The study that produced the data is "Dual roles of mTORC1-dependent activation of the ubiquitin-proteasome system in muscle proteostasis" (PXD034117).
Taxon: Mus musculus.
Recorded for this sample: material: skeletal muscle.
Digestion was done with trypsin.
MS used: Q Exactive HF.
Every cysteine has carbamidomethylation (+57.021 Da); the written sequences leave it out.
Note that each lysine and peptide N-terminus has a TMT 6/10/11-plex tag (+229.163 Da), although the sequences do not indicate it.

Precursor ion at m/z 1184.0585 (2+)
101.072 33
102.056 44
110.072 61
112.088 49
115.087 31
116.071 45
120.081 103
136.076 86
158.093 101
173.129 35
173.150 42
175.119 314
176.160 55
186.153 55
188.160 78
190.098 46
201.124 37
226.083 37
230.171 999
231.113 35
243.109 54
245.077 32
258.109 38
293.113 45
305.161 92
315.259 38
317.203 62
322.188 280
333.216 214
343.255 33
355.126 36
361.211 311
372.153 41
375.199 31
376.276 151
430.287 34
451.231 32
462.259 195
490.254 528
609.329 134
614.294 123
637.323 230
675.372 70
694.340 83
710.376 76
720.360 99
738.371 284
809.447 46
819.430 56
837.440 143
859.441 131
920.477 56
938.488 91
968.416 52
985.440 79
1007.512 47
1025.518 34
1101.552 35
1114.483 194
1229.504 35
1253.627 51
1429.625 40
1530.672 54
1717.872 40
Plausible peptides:
1) MEFTVTSLDENQEYEFR (99%)
Elemental formula: C101[13C]4H156N23[15N]O36S
Explained intensity: 82%
Bonds covered: 14 of 16
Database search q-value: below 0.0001
Species: Mus musculus
Order not fixed by the main ion series: N11-E13
Matched peaks: whole tag = 230.171; b2 = 490.254; y1 = 175.119; b1 = 361.211; b4 = 738.371; y2 = 322.188; b3 = 637.323; a1 = 333.216; a2 = 462.259; y8 = 1114.483; b5 = 837.440; a3 = 609.329; y4 = 614.294; imm(F) = 120.081; y1-NH3 = 158.093; b4-H2O = 720.360; y2-NH3 = 305.161; b6 = 938.488; imm(Y) = 136.076; y7 = 985.440; a4 = 710.376; b5-H2O = 819.430; b6-H2O = 920.477; internal NQ = 243.109; y12 = 1530.672; y7-NH3 = 968.416; b9 = 1253.627; imm(R-NH3) = 112.088; b7-H2O = 1007.512; a5 = 809.447; internal EY = 293.113; imm(E) = 102.056; internal ENQ = 372.153; y11 = 1429.625; internal QE = 258.109; internal TV = 201.124; y9 = 1229.504; internal TV-CO = 173.129; b7 = 1025.518; imm(Q) = 101.072; internal DE = 245.077; y3 = 451.231